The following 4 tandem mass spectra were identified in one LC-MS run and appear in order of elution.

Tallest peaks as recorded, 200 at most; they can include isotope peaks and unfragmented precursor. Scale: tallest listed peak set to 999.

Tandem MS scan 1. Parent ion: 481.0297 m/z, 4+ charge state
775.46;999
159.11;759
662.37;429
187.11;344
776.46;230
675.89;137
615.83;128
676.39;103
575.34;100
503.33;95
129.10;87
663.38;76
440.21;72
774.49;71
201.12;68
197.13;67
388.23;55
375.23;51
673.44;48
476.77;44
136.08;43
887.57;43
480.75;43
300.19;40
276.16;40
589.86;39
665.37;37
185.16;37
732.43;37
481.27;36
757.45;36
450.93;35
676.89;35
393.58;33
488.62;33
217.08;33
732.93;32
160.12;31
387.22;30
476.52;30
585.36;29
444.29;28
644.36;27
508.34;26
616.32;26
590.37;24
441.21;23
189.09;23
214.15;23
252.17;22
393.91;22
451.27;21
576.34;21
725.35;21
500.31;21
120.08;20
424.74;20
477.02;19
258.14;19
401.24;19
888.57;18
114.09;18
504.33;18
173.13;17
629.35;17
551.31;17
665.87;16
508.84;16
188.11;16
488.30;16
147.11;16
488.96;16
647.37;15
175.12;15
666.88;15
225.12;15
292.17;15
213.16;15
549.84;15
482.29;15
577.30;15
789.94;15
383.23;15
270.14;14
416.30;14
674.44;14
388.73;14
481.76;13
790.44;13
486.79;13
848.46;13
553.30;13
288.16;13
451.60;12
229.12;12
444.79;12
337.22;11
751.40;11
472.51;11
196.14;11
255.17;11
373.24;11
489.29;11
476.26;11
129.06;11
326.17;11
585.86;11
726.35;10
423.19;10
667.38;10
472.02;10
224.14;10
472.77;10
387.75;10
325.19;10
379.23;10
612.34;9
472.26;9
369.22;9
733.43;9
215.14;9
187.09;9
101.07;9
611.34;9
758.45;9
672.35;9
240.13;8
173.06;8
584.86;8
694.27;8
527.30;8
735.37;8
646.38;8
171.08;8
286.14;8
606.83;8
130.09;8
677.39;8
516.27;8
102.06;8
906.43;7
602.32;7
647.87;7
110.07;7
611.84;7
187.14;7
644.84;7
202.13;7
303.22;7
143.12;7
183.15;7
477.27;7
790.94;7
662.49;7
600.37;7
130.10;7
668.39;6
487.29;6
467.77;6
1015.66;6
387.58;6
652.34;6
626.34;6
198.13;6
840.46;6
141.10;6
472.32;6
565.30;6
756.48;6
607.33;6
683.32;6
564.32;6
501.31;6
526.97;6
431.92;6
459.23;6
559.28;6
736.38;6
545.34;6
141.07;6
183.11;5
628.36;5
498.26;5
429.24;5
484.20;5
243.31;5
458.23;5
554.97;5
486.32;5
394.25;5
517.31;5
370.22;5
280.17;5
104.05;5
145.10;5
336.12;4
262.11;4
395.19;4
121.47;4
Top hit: QLTDIGDYKITGLSIRK
ID confidence: 0.90
Mods: none
Mass error: +11.3 ppm
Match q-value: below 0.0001
Measured neutral mass: 1920.090 Da
Identified fragments:
m/z 675.89: y12++
m/z 615.83: b11-H2O++
m/z 676.39: y12++ isotope
m/z 503.33: y4
m/z 129.10: y1-H2O
m/z 440.21: b4-H2O
m/z 774.49: y7
m/z 673.44: y6
m/z 476.77: prec-NH3++++
m/z 136.08: immonium Y
m/z 887.57: y8
m/z 300.19: y5-NH3++
m/z 589.86: y10++
m/z 732.43: y13++
m/z 757.45: y7-NH3
m/z 450.93: y12+++
m/z 676.89: y12++ 2nd isotope
m/z 393.58: y10+++
m/z 488.62: y13+++
m/z 732.93: y13++ isotope
m/z 476.52: prec-H2O++++
m/z 444.29: y8++
m/z 508.34: y9++
m/z 616.32: b11-NH3++
m/z 590.37: y10++ isotope
m/z 214.15: a2
m/z 252.17: y4++
m/z 393.91: y10+++ isotope
m/z 451.27: y12+++ isotope
m/z 725.35: b7-H2O
m/z 477.02: prec-NH3++++ isotope
m/z 258.14: int. GLS
m/z 888.57: y8 isotope
m/z 504.33: y4 isotope
m/z 508.84: y9++ isotope
m/z 147.11: y1
m/z 488.96: y13+++ isotope
m/z 647.37: y11++
m/z 666.88: y12-H2O++
m/z 225.12: b2-NH3
m/z 789.94: y14++
m/z 416.30: y3
m/z 674.44: y6 isotope
m/z 790.44: y14++ isotope
m/z 553.30: b5-H2O
m/z 444.79: y8++ isotope
m/z 337.22: y6++
m/z 489.29: y13+++ 2nd isotope
m/z 326.17: b3-NH3
m/z 726.35: b7-H2O isotope
m/z 667.38: y12-H2O++ isotope
m/z 224.14: b2-H2O
m/z 387.75: y7++
m/z 325.19: b3-H2O
m/z 379.23: y7-NH3++
m/z 101.07: a1
m/z 758.45: y7-NH3 isotope
m/z 240.13: int. GLS-H2O
m/z 527.30: y14+++ isotope
m/z 286.14: int. DIG
m/z 130.09: y1-NH3
m/z 677.39: y12++ 3rd isotope
m/z 906.43: b8
m/z 647.87: y11++ isotope
m/z 644.84: b12-NH3++
m/z 303.22: y2
m/z 477.27: prec-NH3++++ 2nd isotope
m/z 790.94: y14++ 2nd isotope
m/z 130.10: y1-H2O isotope
m/z 1015.66: y9
m/z 840.46: y15++
m/z 565.30: b10-H2O++
m/z 756.48: y7-H2O
m/z 526.97: y14+++
m/z 431.92: y11+++
m/z 458.23: b4
m/z 394.25: y10+++ 2nd isotope
m/z 336.12: int. GDY

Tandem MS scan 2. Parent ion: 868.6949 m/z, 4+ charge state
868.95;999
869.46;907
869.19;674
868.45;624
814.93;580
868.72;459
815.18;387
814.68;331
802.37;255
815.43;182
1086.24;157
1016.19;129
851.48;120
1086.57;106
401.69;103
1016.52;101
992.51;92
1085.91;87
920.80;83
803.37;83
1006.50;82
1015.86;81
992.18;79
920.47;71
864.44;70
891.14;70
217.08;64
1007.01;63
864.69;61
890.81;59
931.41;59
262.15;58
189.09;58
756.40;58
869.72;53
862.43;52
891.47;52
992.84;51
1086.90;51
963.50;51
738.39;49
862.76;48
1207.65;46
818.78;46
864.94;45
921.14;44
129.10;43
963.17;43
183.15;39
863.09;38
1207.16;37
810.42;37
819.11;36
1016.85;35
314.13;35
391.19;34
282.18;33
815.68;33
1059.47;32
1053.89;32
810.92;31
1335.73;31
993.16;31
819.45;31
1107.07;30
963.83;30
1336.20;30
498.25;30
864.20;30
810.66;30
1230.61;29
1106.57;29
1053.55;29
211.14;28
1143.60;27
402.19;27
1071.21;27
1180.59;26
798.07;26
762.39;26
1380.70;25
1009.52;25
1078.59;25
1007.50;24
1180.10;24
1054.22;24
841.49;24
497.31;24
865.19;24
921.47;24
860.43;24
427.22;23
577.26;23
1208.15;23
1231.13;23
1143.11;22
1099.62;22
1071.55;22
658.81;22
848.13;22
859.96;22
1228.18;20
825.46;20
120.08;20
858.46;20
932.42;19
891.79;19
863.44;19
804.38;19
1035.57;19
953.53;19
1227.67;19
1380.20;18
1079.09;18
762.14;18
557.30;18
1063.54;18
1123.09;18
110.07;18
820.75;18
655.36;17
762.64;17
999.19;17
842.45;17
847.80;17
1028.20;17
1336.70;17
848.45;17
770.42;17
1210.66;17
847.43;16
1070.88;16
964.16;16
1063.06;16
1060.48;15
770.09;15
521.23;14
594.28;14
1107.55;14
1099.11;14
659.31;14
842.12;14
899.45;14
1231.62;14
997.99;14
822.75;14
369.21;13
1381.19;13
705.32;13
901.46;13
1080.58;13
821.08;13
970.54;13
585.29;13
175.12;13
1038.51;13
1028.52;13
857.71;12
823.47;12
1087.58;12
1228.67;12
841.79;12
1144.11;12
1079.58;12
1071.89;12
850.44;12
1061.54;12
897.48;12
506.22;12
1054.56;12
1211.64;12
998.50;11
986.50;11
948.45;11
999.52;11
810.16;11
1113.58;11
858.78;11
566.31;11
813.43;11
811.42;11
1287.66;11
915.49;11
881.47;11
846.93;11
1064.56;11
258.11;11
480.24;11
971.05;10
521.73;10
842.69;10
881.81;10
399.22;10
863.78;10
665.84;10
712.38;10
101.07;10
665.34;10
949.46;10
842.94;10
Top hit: SEPIASKGEITFSLPVRTLEEKQEPQADESR
ID confidence: 0.99
Mods: none
Mass error: -0.7 ppm
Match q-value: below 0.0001
Measured neutral mass: 3470.750 Da
Identified fragments:
m/z 814.93: y29++++ isotope
m/z 815.18: y29++++ 2nd isotope
m/z 814.68: y29++++
m/z 802.37: y7
m/z 815.43: y29++++ 3rd isotope
m/z 1086.24: y29+++ isotope
m/z 1016.19: y27+++ isotope
m/z 1086.57: y29+++ 2nd isotope
m/z 401.69: y7++
m/z 1016.52: y27+++ 2nd isotope
m/z 992.51: y26+++ isotope
m/z 1085.91: y29+++
m/z 920.80: y24+++ isotope
m/z 803.37: y7 isotope
m/z 1006.50: y17++
m/z 1015.86: y27+++
m/z 992.18: y26+++
m/z 920.47: y24+++
m/z 864.44: prec-NH3++++
m/z 891.14: b24+++ isotope
m/z 217.08: b2
m/z 1007.01: y17++ isotope
m/z 864.69: prec-NH3++++ isotope
m/z 890.81: b24+++
m/z 931.41: y8
m/z 262.15: y2
m/z 189.09: a2
m/z 891.47: b24+++ 2nd isotope
m/z 992.84: y26+++ 2nd isotope
m/z 1086.90: y29+++ 3rd isotope
m/z 963.50: y25+++ isotope
m/z 1207.65: b22++ isotope
m/z 864.94: prec-NH3++++ 2nd isotope
m/z 921.14: y24+++ 2nd isotope
m/z 963.17: y25+++
m/z 183.15: int. PI-CO
m/z 1207.16: b22++
m/z 1016.85: y27+++ 3rd isotope
m/z 314.13: b3
m/z 391.19: y3
m/z 282.18: int. PIA
m/z 1059.47: y9
m/z 1053.89: y28+++ isotope
m/z 1107.07: y19++ isotope
m/z 963.83: y25+++ 2nd isotope
m/z 498.25: b5
m/z 864.20: prec-H2O++++
m/z 1230.61: y21++
m/z 1106.57: y19++
m/z 1053.55: y28+++
m/z 211.14: int. PI
m/z 1143.60: b21++ isotope
m/z 402.19: y7++ isotope
m/z 1071.21: b29+++ isotope
m/z 1380.70: y24++ isotope
m/z 1078.59: b20++
m/z 1007.50: y17++ 2nd isotope
m/z 1180.10: y20++
m/z 1054.22: y28+++ 2nd isotope
m/z 497.31: int. PIASK
m/z 865.19: prec-NH3++++ 3rd isotope
m/z 921.47: y24+++ 3rd isotope
m/z 427.22: b4
m/z 577.26: y5
m/z 1208.15: b22++ 2nd isotope
m/z 1143.11: b21++
m/z 1071.55: b29+++ 2nd isotope
m/z 658.81: y11++
m/z 848.13: b23+++ isotope
m/z 120.08: immonium F
m/z 858.46: y22+++
m/z 932.42: y8 isotope
m/z 804.38: y7 2nd isotope
m/z 1380.20: y24++
m/z 1079.09: b20++ isotope
m/z 557.30: b11++
m/z 820.75: y21+++
m/z 847.80: b23+++
m/z 1070.88: b29+++
m/z 964.16: y25+++ 3rd isotope
m/z 1063.06: y18++
m/z 521.23: y9-H2O++
m/z 594.28: y10++
m/z 659.31: y11++ isotope
m/z 899.45: b9
m/z 997.99: y17-NH3++
m/z 369.21: int. PIAS
m/z 1381.19: y24++ 2nd isotope
m/z 705.32: y6
m/z 901.46: y23+++
m/z 821.08: y21+++ isotope
m/z 585.29: b6
m/z 175.12: y1
m/z 1144.11: b21++ 2nd isotope
m/z 1079.58: b20++ 2nd isotope
m/z 1071.89: b29+++ 3rd isotope
m/z 506.22: y4
m/z 1054.56: y28+++ 3rd isotope
m/z 998.50: y17-NH3++ isotope
m/z 1113.58: b11
m/z 258.11: int. QE
m/z 480.24: b5-H2O
m/z 521.73: y9-H2O++ isotope
m/z 399.22: a4
m/z 665.84: b13-NH3++
m/z 101.07: immonium Q
m/z 665.34: b13-H2O++

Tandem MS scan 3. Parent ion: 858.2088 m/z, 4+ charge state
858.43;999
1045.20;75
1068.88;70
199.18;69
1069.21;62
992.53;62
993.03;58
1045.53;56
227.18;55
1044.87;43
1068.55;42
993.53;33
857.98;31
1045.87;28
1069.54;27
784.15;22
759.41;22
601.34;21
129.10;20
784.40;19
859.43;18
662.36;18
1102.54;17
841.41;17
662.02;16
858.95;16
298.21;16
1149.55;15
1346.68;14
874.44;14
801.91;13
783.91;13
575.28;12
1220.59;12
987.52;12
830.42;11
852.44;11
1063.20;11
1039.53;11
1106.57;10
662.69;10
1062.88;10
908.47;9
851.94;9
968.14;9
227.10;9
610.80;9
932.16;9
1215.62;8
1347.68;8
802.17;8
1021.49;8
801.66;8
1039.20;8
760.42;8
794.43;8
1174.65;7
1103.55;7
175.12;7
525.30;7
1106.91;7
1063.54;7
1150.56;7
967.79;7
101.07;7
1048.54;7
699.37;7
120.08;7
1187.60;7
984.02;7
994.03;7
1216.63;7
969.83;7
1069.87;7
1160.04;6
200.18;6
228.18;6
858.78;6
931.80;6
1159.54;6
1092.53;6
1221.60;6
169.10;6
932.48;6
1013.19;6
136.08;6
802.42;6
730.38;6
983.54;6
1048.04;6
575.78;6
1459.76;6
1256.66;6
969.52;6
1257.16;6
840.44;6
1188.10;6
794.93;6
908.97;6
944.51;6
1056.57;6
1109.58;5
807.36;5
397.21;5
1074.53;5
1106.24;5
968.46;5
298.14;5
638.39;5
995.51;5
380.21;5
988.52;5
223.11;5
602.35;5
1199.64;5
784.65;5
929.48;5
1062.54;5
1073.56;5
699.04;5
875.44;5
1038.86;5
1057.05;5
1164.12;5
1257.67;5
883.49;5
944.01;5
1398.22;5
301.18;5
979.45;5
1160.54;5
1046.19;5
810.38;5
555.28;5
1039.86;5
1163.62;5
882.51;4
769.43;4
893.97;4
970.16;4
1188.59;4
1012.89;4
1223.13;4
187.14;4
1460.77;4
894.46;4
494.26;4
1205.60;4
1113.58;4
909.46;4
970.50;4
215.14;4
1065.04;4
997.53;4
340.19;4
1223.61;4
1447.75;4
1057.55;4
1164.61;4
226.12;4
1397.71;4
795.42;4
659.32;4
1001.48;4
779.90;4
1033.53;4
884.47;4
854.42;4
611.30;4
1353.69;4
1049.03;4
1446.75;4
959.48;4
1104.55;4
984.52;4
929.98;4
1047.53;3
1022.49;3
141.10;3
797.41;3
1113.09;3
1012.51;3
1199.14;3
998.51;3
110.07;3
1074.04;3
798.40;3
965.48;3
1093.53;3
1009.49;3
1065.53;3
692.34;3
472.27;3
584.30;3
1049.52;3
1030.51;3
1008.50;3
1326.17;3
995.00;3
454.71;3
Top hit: IIAPEISGHDATLQPAIDKIMIDLDGTPNKSR
ID confidence: 0.99
Mods: none
Mass error: +2.5 ppm
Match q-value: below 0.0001
Measured neutral mass: 3428.806 Da
Identified fragments:
m/z 1045.20: y29+++ isotope
m/z 1068.88: y30+++ isotope
m/z 199.18: a2
m/z 1069.21: y30+++ 2nd isotope
m/z 992.53: y18++
m/z 993.03: y18++ isotope
m/z 1045.53: y29+++ 2nd isotope
m/z 227.18: b2
m/z 1044.87: y29+++
m/z 1068.55: y30+++
m/z 993.53: y18++ 2nd isotope
m/z 1045.87: y29+++ 3rd isotope
m/z 1069.54: y30+++ 3rd isotope
m/z 759.41: y7
m/z 601.34: y5
m/z 662.36: y18+++ isotope
m/z 1102.54: y10
m/z 662.02: y18+++
m/z 298.21: b3
m/z 1346.68: y12
m/z 874.44: y8
m/z 801.91: y30++++ isotope
m/z 783.91: y29++++
m/z 987.52: y9
m/z 852.44: y15++ isotope
m/z 1106.57: y31+++ isotope
m/z 662.69: y18+++ 2nd isotope
m/z 851.94: y15++
m/z 227.10: int. PE
m/z 1215.62: y11
m/z 1347.68: y12 isotope
m/z 802.17: y30++++ 2nd isotope
m/z 801.66: y30++++
m/z 760.42: y7 isotope
m/z 794.43: y14++
m/z 1103.55: y10 isotope
m/z 175.12: y1
m/z 525.30: int. PAIDK
m/z 1106.91: y31+++ 2nd isotope
m/z 101.07: immonium Q
m/z 1048.54: y19-NH3++ isotope
m/z 1187.60: b12-H2O
m/z 984.02: y18-NH3++
m/z 994.03: y18++ 3rd isotope
m/z 1216.63: y11 isotope
m/z 200.18: a2 isotope
m/z 228.18: b2 isotope
m/z 931.80: y26+++
m/z 169.10: int. AP
m/z 802.42: y30++++ 3rd isotope
m/z 730.38: y13++
m/z 983.54: y18-H2O++
m/z 1048.04: y19-NH3++
m/z 1459.76: y13
m/z 1256.66: y23++
m/z 969.52: y27+++
m/z 1257.16: y23++ isotope
m/z 794.93: y14++ isotope
m/z 944.51: y17++ isotope
m/z 1056.57: y19++
m/z 397.21: int. PAID
m/z 1106.24: y31+++
m/z 298.14: int. APE
m/z 380.21: y7++
m/z 988.52: y9 isotope
m/z 602.35: y5 isotope
m/z 1199.64: y22++ isotope
m/z 875.44: y8 isotope
m/z 1164.12: y21++ isotope
m/z 944.01: y17++
m/z 301.18: y5++
m/z 1163.62: y21++
m/z 187.14: int. TL-CO
m/z 1460.77: y13 isotope
m/z 494.26: y9++
m/z 1205.60: b12
m/z 1113.58: y20++ isotope
m/z 215.14: int. TL
m/z 340.19: int. PEI
m/z 1447.75: b14 isotope
m/z 226.12: int. QP
m/z 1033.53: b10
m/z 1353.69: y25++
m/z 1049.03: y19-NH3++ 2nd isotope
m/z 1446.75: b14
m/z 1104.55: y10 2nd isotope
m/z 984.52: y18-NH3++ isotope
m/z 141.10: int. AP-CO
m/z 1113.09: y20++
m/z 1012.51: y28+++
m/z 1199.14: y22++
m/z 110.07: immonium H

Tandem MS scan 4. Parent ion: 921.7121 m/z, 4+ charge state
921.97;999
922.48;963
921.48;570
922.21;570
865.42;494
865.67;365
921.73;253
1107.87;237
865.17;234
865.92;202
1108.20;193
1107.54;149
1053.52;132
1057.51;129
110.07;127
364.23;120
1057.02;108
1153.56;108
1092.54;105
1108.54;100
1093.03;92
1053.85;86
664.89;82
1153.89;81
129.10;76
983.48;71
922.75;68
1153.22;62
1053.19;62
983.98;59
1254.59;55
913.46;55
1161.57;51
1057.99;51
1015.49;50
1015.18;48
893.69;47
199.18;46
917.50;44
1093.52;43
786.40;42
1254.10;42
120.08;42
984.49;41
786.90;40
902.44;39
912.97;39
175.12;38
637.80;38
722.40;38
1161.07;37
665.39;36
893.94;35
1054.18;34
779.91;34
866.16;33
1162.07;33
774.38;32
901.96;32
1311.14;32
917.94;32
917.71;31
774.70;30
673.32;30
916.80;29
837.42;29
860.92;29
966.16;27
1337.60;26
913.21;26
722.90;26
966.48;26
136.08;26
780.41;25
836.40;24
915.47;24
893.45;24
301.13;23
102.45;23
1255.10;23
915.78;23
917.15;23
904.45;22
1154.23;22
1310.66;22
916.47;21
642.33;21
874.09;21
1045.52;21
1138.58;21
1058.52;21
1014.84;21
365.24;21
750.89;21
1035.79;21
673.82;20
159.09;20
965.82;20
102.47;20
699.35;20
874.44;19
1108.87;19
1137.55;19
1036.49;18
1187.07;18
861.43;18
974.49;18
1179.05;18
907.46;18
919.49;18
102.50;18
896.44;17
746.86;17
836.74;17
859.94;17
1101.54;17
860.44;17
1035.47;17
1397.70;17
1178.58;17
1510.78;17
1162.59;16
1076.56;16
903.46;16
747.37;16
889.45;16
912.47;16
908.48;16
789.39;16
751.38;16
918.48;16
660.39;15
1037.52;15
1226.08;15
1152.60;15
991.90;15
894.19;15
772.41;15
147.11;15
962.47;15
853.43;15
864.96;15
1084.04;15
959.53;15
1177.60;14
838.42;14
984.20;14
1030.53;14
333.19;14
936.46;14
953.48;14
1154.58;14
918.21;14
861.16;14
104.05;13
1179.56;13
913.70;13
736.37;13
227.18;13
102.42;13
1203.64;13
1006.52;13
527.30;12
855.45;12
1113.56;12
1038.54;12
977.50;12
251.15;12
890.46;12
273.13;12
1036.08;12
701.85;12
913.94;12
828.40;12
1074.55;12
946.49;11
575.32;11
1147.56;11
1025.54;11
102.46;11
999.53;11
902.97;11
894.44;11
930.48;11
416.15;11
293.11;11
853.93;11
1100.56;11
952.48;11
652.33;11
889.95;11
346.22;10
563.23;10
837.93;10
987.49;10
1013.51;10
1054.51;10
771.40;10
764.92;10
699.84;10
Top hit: LIHYDFFKIGEHAFYEDDDLNARVLSTVAER
ID confidence: 0.99
Mods: none
Mass error: +3.7 ppm
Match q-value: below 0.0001
Measured neutral mass: 3682.819 Da
Identified fragments:
m/z 865.42: y29++++ isotope
m/z 865.67: y29++++ 2nd isotope
m/z 1107.87: y28+++ isotope
m/z 865.17: y29++++
m/z 865.92: y29++++ 3rd isotope
m/z 1108.20: y28+++ 2nd isotope
m/z 1107.54: y28+++
m/z 1053.52: y27+++ isotope
m/z 110.07: immonium H
m/z 364.23: b3
m/z 1057.02: y18++
m/z 1153.56: y29+++ isotope
m/z 1092.54: y19++
m/z 1108.54: y28+++ 3rd isotope
m/z 1053.85: y27+++ 2nd isotope
m/z 664.89: y12++
m/z 1153.89: y29+++ 2nd isotope
m/z 983.48: y17++
m/z 1153.22: y29+++
m/z 1053.19: y27+++
m/z 983.98: y17++ isotope
m/z 1161.57: y20++ isotope
m/z 1015.18: y26+++ isotope
m/z 199.18: a2
m/z 786.40: b13++
m/z 1254.10: y22++
m/z 120.08: immonium F
m/z 984.49: y17++ 2nd isotope
m/z 786.90: b13++ isotope
m/z 175.12: y1
m/z 722.40: y13++
m/z 1161.07: y20++
m/z 665.39: y12++ isotope
m/z 1054.18: y27+++ 3rd isotope
m/z 779.91: y14++
m/z 1162.07: y20++ 2nd isotope
m/z 774.38: y20+++
m/z 901.96: y16++
m/z 837.42: y15++
m/z 966.16: y25+++ isotope
m/z 722.90: y13++ isotope
m/z 136.08: immonium Y
m/z 836.40: y22+++
m/z 893.45: y16-NH3++
m/z 1154.23: y29+++ 3rd isotope
m/z 1310.66: y23++
m/z 642.33: b5
m/z 874.09: y23+++
m/z 1014.84: y26+++
m/z 365.24: b3 isotope
m/z 750.89: b12++
m/z 965.82: y25+++
m/z 874.44: y23+++ isotope
m/z 974.49: y17-H2O++
m/z 836.74: y22+++ isotope
m/z 859.94: b14++
m/z 860.44: b14++ isotope
m/z 789.39: b6
m/z 1226.08: b20-H2O++
m/z 936.46: b7
m/z 227.18: b2
m/z 527.30: b4
m/z 575.32: y5
m/z 416.15: int. HYD
m/z 346.22: b3-H2O
m/z 563.23: int. HYDF
m/z 771.40: b6-H2O

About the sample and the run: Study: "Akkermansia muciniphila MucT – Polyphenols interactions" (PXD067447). Organism(s): Akkermansia muciniphila ATCC BAA-835. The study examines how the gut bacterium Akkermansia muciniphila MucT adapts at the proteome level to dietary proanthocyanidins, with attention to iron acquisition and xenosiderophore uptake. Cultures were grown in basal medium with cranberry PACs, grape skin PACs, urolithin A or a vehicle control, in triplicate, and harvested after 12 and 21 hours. The proteins were cleaved with trypsin. Instrument: Orbitrap Exploris 480; fragmentation: HCD.